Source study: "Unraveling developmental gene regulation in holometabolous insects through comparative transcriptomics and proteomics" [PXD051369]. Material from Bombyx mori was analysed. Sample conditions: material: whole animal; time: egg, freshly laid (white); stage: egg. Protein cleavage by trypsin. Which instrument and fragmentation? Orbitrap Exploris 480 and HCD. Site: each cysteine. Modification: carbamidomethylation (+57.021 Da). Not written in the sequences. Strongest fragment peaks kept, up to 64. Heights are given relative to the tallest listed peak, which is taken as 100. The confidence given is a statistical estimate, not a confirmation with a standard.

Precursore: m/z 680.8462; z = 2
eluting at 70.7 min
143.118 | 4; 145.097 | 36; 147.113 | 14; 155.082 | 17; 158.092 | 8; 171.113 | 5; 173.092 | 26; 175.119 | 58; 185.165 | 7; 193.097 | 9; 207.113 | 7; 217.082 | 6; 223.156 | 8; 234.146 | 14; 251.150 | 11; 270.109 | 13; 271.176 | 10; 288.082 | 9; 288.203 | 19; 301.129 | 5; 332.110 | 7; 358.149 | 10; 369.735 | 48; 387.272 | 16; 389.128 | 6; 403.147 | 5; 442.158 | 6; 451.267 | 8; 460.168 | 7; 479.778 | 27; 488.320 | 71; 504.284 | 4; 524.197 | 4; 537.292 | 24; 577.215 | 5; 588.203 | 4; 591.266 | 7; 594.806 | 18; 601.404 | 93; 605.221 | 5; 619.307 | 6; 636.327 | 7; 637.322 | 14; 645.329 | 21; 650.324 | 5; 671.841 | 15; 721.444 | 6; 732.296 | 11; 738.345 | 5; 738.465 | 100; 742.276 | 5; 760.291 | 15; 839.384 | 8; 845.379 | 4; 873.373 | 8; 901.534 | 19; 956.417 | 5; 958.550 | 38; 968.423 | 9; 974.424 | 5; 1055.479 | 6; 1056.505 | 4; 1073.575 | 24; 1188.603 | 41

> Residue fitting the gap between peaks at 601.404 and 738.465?
The observed gap, 137.061, agrees with the residue mass of histidine (H), 137.059.

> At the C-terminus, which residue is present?
R (arginine).

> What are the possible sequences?
ATDDGYHLTVLR
Confidence: 0.99

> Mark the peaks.
a2 at 145.097, b2-18 at 155.082, y1-17 at 158.092, b2 at 173.092, y1 at 175.119, int. TD at 217.082, int. HL-28 at 223.156, int. HL at 251.150, b3-18 at 270.109, y2-17 at 271.176, int. DDG at 288.082, y2 at 288.203, int. YH at 301.129, int. TDD at 332.110, int. GYH at 358.149, y6^2 at 369.735, y3 at 387.272, int. TDDG at 389.128, b4 at 403.147, b5-18 at 442.158, y7^2 at 451.267, b5 at 460.168, y8^2 at 479.778, y4 at 488.320, y9^2 at 537.292, y10^2 at 594.806, y5 at 601.404, b6-18 at 605.221, y11-18^2 at 636.327, y11^2 at 645.329, parent-18^2 at 671.841, a7 at 732.296, y6 at 738.465, b7-18 at 742.276, b7 at 760.291, a8 at 845.379, b8 at 873.373, y7 at 901.534, b9-18 at 956.417, y8 at 958.550, b9 at 974.424, b10-18 at 1055.479, y9 at 1073.575, y10 at 1188.603